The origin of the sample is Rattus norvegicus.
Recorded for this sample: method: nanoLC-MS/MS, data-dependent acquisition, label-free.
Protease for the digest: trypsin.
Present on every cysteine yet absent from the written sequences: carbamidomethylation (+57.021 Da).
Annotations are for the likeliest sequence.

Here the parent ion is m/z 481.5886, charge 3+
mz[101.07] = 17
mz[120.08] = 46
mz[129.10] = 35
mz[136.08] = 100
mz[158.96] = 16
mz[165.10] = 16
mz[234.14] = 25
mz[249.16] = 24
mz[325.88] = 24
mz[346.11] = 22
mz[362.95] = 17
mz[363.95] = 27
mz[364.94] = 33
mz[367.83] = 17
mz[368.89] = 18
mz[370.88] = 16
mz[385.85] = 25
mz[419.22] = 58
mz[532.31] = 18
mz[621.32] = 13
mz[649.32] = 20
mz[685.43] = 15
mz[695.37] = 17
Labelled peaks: 234.14 y2 +SK | 419.22 y4 +GQ | 532.31 y5 +L | 695.37 y6 +Y | 649.32 b5 | 129.10 y1-H2O | 621.32 a5 | 101.07 imm. Q | 136.08 imm. Y
Match: KEEYVVYLGQSK [90%]
Modified residues: none
Chemical formula: C66H103N15O21
Precursor error: -0.9 ppm
From protein: Urokinase-type plasminogen activator (Plau, P29598)
Organism: Rattus norvegicus
Precursor neutral mass: 1441.744 Da
Residues the ladder does not order: K1-V5, G9-Q10, S11-K12